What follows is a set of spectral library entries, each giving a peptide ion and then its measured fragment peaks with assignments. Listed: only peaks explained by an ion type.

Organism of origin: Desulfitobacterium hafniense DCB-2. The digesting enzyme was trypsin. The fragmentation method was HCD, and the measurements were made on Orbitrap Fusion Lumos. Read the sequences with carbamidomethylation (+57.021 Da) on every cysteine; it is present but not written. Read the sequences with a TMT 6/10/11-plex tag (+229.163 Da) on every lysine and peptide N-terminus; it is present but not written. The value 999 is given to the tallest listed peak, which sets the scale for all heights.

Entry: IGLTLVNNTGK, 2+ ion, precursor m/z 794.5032
230.1721 999 tag ion
254.1521 44 internal GLT-H2O
272.1627 55 internal GLT
315.2625 192 a1
343.2578 189 b1
376.2798 99 y1
385.2477 24 internal GLTL
400.2797 287 b2
433.3018 193 y2
485.3699 148 a3
513.3649 244 b3
534.3502 149 y3
586.4186 66 a4
596.4025 82 b4-H2O
614.4133 386 b4
631.3672 22 y4-NH3
648.3940 153 y4
699.5032 99 a5
709.4879 57 b5-H2O
727.4984 275 b5
745.4117 72 y5-NH3
762.4375 307 y5
785.4944 30 parent-H2O²⁺
785.9893 68 parent-NH3²⁺
798.5739 30 a6
826.5675 187 b6
861.5071 187 y6
940.6105 115 b7
974.5917 138 y7
1054.6554 87 b8
1058.6145 26 y8-NH3
1075.6396 132 y8
1127.7065 21 a9
1155.7031 31 b9
1188.7263 46 y9
1212.7229 31 b10
1228.7197 32 y10-NH3
1245.7460 201 y10
How sure: 99%

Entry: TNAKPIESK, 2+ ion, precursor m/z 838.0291
230.1722 999 tag ion
303.2256 53 a1
331.2212 89 b1
376.2789 144 y1
445.2647 149 b2
463.3118 256 y2
485.8106 31 b5²⁺
488.3074 145 a3
516.3027 163 b3
543.3528 42 internal NAK
580.3810 57 y6²⁺
592.3559 110 y3
615.8981 29 y7²⁺
705.4418 28 y4
784.4819 62 y5-H2O
802.4935 728 y5
829.0245 56 parent-H2O²⁺
845.5686 333 a4
873.5633 543 b4
1055.7089 102 a6
1083.7001 60 b6
1159.7539 82 y6
1212.7448 121 b7
1230.7937 82 y7
1344.8442 51 y8
How sure: 99%

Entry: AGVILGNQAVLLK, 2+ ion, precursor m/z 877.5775
230.1729 635 tag ion
243.1116 42 internal NQ
273.2156 154 a1
285.1591 31 internal LGN
300.1339 61 internal GNQ
301.2111 196 b1
314.1496 36 internal NQA
330.2382 45 a2
358.2334 439 b2
371.1718 53 internal GNQA
376.2805 501 y1
413.2192 58 internal LGNQ
429.3078 511 a3
457.3031 999 b3
489.3660 375 y2
542.3932 144 a4
570.3884 819 b4
602.4514 433 y3
655.4782 50 a5
683.4735 382 b5
701.5209 224 y4
740.4954 225 b6
772.5582 183 y5
826.5446 53 a7
854.5392 236 b7
869.0643 58 parent-NH3²⁺
883.5911 34 y6-NH3
900.6183 91 y6
954.6034 92 a8
982.5992 330 b8
1014.6622 85 y7
1025.6403 55 a9
1036.6115 55 b9-NH3
1053.6370 451 b9
1071.6842 273 y8
1124.7106 51 a10
1135.6793 54 b10-NH3
1152.7062 318 b10
1184.7692 202 y9
1265.7916 181 b11
1297.8534 134 y10
1378.8762 74 b12
1453.9437 60 y12
How sure: 99%

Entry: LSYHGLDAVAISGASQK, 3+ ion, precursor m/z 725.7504
110.0721 152 Imm-H
143.1190 23 internal GL-CO
171.1142 20 internal GL
216.0997 18 internal SQ
230.1720 130 tag ion
286.1422 38 internal GLD
315.2622 14 a1
343.2573 28 b1
357.1799 19 internal GLDA
365.7113 186 b4²⁺
376.2793 147 y1
394.2224 348 b5²⁺
423.2022 26 internal HGLD
430.2905 75 b2
450.7648 82 b6²⁺
487.3124 29 y2-NH3
499.2735 26 b7-H2O²⁺
504.3391 81 y2
508.2788 999 b7²⁺
534.7920 16 b8-H2O²⁺
543.7976 508 b8²⁺
565.3603 51 a3
575.3446 29 b3-H2O
591.3718 159 y3
593.3553 237 b3
628.8511 49 b10²⁺
662.4096 55 y4
702.4192 31 a4
719.4313 178 y5
730.4153 85 b4
787.4370 51 b5
806.4641 322 y6
900.5227 17 b6
919.5491 112 y7
990.5862 117 y8
1015.5493 67 b7
1086.5874 49 b8
1089.6545 15 y9
1157.6627 11 a9
1185.6571 26 b9
1256.6932 18 b10
How sure: 99%

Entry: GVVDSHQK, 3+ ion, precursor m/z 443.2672
101.0720 18 Imm-Q
110.0724 739 Imm-H
197.1053 82 internal SH-CO
207.0898 27 internal SH-H2O
225.1005 206 internal SH
230.1726 349 tag ion
259.1994 18 a1
266.1276 33 internal HQ
287.1948 124 b1
321.2039 122 y3²⁺
353.1604 20 internal SHQ
356.2070 27 y4-NH3²⁺
358.2691 168 a2
359.2530 15 y1-NH3
364.7202 43 y4²⁺
376.2799 466 y1
386.2643 330 b2
412.7320 15 b6²⁺
457.3386 45 a3
476.7611 15 b7²⁺
485.3339 189 b3
486.3310 92 y2-H2O
487.3130 265 y2-NH3
504.3398 665 y2
600.3616 999 b4
641.3992 48 y3
659.3992 126 a5
669.3838 127 b5-H2O
687.3946 360 b5
728.4324 30 y4
796.4593 40 a6
824.4542 24 b6
843.4606 28 y5
How sure: 99%

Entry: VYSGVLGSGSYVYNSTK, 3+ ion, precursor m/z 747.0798
136.0771 594 Imm-Y
145.0623 51 internal SG
171.1146 21 internal LG
184.0736 34 internal NS-H2O
202.0844 24 internal NS
223.1101 54 internal YS-CO
230.1727 229 tag ion
233.0946 35 internal YS-H2O
235.1466 93 internal YV-CO
251.1053 29 internal YS
263.1419 29 internal YV
278.1166 36 internal YN
289.1175 20 internal GSGS
301.2472 59 a1
329.2427 123 b1
376.2807 246 y1
459.3191 26 y2-H2O
477.3299 244 y2
492.3087 109 b2
546.3525 42 y3-H2O
564.3632 328 y3
579.3417 101 b3
618.3520 37 b4-H2O
636.3640 506 b4
660.3965 42 y4-H2O
661.3813 97 y4-NH3
678.4075 350 y4
707.4384 242 a5
735.4333 999 b5
820.5241 31 a6
823.4614 35 y5-H2O
824.4470 97 y5-NH3
841.4727 409 y5
848.5190 390 b6
905.5415 175 b7
923.5176 24 y6-NH3
940.5427 100 y6
964.5794 25 a8
992.5745 77 b8
1031.5859 22 b9-H2O
1049.5966 71 b9
1108.6345 56 a10
1118.6187 230 b10-H2O
1136.6300 143 b10
1271.6995 36 a11
1281.6843 26 b11-H2O
1299.6951 38 b11
How sure: 99%